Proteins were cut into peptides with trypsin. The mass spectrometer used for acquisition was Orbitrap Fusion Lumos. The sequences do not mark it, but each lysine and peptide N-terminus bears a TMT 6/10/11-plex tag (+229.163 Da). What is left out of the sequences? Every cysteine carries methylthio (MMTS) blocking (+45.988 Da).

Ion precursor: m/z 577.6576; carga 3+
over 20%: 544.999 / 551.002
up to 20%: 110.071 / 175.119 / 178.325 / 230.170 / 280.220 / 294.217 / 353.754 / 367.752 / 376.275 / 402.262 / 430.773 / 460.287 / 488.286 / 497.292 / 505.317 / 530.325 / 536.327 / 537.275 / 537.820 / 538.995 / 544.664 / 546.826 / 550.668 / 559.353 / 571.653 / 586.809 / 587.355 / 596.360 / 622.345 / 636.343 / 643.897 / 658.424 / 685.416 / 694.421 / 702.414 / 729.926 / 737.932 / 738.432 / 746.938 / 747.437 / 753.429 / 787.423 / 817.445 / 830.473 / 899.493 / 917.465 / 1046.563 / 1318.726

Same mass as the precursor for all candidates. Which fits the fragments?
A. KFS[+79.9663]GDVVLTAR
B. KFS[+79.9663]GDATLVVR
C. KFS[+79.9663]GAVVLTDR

Which one? A, KFS[+79.9663]GDVVLTAR. Matched b and y fragment ions: 10 for A, 6 for B and 5 for C.

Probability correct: 99%
Labelled peaks:
m/z 175.12: y1+
m/z 230.17: intact tag
m/z 294.22: b1++
m/z 367.75: b2++
m/z 402.26: b3-H3PO4++
m/z 430.77: b4-H3PO4++
m/z 460.29: y4+
m/z 488.29: b5-H3PO4++
m/z 537.28: b5++
m/z 537.82: b6-H3PO4++
m/z 545.00: precursor-H3PO4+++
m/z 559.35: y5+
m/z 571.65: precursor-H2O+++
m/z 586.81: b6++
m/z 587.36: b7-H3PO4++
m/z 636.34: b7++
m/z 643.90: b8-H3PO4++
m/z 658.42: y6+
m/z 694.42: b9-H3PO4++
m/z 830.47: y8+
m/z 899.49: y9-H3PO4+
m/z 1046.56: y10-H3PO4+